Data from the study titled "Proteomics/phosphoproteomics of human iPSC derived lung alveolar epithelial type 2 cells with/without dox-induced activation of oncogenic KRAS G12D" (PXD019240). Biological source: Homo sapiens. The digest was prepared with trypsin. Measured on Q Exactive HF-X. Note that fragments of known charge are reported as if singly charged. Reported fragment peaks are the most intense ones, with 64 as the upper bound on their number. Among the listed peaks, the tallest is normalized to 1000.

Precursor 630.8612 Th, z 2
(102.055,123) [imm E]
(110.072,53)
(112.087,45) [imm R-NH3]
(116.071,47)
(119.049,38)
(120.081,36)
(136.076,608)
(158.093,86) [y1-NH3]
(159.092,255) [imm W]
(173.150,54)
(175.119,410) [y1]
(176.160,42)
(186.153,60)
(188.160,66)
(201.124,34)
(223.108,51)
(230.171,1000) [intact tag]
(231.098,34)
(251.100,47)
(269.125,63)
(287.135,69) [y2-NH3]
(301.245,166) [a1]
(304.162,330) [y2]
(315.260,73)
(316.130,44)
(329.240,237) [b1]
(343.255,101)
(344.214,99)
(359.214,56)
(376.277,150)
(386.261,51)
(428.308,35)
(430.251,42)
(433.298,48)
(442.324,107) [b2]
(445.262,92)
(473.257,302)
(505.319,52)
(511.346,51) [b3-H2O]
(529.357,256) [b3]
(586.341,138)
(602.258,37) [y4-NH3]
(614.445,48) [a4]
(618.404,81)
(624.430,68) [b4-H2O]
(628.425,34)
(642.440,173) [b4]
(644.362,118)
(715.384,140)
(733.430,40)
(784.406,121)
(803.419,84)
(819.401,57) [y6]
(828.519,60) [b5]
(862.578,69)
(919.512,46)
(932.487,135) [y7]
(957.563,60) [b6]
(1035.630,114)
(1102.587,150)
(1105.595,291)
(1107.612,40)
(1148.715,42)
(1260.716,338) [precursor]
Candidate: (tmt)-VLSIWEER - 0.99
Modified residues: a TMT 6/10/11-plex tag on the N-terminus | Monoisotopic mass: 1259.7077 Da | Precursor mass error: +0.1 ppm | Bond coverage: 7 of 7 | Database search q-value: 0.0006 | Precursor neutral mass: 1259.708 Da